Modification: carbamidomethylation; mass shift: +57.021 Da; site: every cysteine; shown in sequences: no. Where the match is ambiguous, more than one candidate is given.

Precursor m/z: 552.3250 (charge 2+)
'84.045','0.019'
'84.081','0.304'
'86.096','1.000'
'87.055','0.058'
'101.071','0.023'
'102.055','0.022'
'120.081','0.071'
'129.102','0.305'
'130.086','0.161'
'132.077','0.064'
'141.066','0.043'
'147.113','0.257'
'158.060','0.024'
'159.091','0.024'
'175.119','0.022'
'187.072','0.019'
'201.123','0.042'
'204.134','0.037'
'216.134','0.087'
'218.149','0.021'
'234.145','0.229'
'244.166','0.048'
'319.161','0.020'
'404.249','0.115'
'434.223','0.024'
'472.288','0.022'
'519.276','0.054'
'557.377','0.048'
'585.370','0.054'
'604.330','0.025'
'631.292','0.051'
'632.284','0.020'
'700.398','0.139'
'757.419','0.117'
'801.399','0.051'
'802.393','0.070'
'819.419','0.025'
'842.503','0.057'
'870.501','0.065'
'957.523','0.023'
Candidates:
  RTITIN(deam)GLSK	very strong, 99%
Chemical formula: C47H86N14O16 | Precursor mass error: +0.7 ppm | Matched intensity: 79% | Bonds covered: 6 of 9 | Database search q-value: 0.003 | Neutral mass: 1102.635 Da
Annotated peaks: immonium K-NH3 84.081; immonium L/I 86.096; y1-H2O 129.102; y1-NH3 130.086; y1 147.113; LS internal 201.123; y2-H2O 216.134; y2 234.145; y4 404.249; b4 472.288; y5 519.276; a5 557.377; b5 585.370; b6 700.398; b7 757.419; a8 842.503; b8 870.501

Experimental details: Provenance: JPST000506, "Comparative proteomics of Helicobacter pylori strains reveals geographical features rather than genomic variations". Conditions of this sample: organism: Helicobacter pylori. Proteolytic enzyme: trypsin.